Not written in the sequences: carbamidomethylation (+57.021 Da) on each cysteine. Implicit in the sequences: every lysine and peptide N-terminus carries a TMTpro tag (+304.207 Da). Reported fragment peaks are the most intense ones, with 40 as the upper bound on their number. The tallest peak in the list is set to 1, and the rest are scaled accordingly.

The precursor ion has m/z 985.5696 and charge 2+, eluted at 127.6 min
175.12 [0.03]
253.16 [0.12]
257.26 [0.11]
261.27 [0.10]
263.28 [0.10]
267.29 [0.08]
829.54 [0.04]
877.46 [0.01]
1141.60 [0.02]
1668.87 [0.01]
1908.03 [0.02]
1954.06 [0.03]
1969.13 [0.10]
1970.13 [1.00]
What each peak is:
y1 +R: 175.12
y10: 1141.60
b5: 829.54
prec: 1970.13
Putative peptide: AINLLPANTQINDIR
Confidence in the match: 60%
Competing matches: something unlisted (prob. 40%)

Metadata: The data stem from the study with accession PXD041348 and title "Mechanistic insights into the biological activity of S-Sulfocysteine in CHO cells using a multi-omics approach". In terms of species, the sample is from Cricetulus griseus. Digest: trypsin. Acquisition instrument: timsTOF Pro.